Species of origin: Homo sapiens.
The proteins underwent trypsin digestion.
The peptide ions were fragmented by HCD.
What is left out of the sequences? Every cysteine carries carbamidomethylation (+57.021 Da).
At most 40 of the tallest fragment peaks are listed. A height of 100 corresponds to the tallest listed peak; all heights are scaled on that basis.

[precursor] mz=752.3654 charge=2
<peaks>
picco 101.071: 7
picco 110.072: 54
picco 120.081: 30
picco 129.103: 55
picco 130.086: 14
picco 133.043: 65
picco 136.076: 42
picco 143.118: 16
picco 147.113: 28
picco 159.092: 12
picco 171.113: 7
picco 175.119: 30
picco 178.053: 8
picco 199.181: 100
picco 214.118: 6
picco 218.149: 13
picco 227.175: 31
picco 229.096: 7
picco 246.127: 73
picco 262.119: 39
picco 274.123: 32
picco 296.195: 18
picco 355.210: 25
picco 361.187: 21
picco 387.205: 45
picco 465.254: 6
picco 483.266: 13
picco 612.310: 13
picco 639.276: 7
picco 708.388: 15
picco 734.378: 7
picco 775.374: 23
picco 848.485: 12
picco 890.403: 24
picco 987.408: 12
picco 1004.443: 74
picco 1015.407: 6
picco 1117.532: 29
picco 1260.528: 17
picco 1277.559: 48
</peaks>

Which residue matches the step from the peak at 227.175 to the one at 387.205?
The peaks are 160.030 apart, matching cysteine (C) with carbamidomethylation with residue mass 160.031.

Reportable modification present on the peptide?
No, none.

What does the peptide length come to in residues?
Residues: 12.

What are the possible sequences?
LICINDYEQHAK, almost certain

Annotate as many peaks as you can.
[(101.071, "imm Q"), (110.072, "imm H"), (129.103, "y1-H2O"), (130.086, "y1-NH3"), (133.043, "imm C(cam)"), (136.076, "imm Y"), (147.113, "y1"), (199.181, "a2"), (218.149, "y2"), (227.175, "b2"), (246.127, "internal IC-CO"), (274.123, "internal IC"), (355.210, "y3"), (387.205, "b3"), (465.254, "y4-H2O"), (483.266, "y4"), (612.310, "y5"), (639.276, "y10^2"), (775.374, "y6"), (890.403, "y7"), (987.408, "y8-NH3"), (1004.443, "y8"), (1117.532, "y9"), (1260.528, "y10-NH3"), (1277.559, "y10")]

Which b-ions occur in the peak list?
b2 and b3.

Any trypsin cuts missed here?
Zero.

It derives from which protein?
2-Hydroxyacid oxidase 1 (HAO1, Q9UJM8), residues 5 to 16.

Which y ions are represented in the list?
y1, y2, y3, y4, y5, y6, y7, y8, y9 and y10.